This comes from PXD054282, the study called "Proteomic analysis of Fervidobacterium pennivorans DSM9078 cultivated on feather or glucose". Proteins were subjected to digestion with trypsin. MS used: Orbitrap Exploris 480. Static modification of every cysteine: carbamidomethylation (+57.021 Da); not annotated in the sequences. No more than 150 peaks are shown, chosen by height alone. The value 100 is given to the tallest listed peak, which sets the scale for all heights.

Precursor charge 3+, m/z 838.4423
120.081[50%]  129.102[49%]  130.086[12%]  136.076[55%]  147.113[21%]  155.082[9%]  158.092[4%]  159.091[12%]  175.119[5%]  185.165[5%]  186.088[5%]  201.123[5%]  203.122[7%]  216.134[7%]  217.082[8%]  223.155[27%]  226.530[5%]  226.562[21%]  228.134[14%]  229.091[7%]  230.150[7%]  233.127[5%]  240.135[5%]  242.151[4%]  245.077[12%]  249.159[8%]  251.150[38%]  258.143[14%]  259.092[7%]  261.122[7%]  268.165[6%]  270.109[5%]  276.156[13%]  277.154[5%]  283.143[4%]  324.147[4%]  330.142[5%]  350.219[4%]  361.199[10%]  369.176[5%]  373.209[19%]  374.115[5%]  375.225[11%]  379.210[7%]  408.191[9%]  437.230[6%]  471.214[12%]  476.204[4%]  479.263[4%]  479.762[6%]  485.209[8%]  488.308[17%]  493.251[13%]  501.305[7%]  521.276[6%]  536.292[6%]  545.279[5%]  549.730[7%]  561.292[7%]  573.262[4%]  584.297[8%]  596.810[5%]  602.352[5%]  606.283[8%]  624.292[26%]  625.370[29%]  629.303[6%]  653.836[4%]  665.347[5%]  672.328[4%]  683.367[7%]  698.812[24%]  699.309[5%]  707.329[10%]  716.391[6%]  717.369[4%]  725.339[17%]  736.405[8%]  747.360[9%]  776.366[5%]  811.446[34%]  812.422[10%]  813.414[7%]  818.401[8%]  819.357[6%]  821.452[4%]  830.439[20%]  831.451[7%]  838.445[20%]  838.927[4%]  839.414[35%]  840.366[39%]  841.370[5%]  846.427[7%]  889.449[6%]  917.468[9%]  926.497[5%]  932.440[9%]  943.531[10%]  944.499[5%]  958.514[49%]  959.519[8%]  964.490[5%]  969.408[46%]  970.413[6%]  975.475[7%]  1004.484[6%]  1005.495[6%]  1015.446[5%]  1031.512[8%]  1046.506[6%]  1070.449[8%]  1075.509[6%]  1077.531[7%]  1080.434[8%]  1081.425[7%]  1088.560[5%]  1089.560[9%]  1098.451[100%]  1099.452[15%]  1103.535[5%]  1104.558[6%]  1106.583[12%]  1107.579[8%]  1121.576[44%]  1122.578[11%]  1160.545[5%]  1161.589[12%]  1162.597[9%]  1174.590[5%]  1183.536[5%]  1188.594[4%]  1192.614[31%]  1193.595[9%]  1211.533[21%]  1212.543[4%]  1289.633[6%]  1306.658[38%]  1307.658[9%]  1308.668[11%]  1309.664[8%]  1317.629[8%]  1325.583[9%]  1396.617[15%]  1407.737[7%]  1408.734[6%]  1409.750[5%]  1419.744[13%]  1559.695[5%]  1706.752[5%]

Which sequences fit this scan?
1) SKPYFLPDGVGFVYLNNTKPGLS (99%)

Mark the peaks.
120.08 (Imm-F); 136.08 (Imm-Y); 201.12 (y2-18); 216.13 (b2); 242.15 (y5-18^2); 251.15 (y5^2); 258.14 (y3-18); 268.17 (internal PGL); 270.11 (internal PDG); 276.16 (y3); 330.14 (internal NNT); 369.18 (internal PDGV); 373.21 (y4); 408.19 (internal PYF); 501.31 (y5); 521.28 (internal PYFL); 545.28 (y10-17^2); 602.35 (y6); 606.28 (b5-17); 716.39 (y7); 736.41 (b6); 812.42 (y8-18); 813.41 (y8-17); 830.44 (y8); 838.45 (p^3); 889.45 (y17^2); 926.50 (y9-17); 943.53 (y9); 1005.50 (b9); 1088.56 (y10-18); 1089.56 (y10-17); 1104.56 (b10); 1106.58 (y10); 1107.58 (y10+i); 1161.59 (b11); 1162.60 (b11+i); 1308.67 (b12); 1309.66 (b12+i); 1407.74 (b13); 1408.73 (b13+i)

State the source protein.
ABC-type dipeptide transport system, periplasmic component (Ferpe_0409, H9UAK6), residues 276 to 298.

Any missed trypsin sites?
The peptide contains none.

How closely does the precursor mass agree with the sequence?
+1.9 ppm, based on a calculated m/z of 838.4407.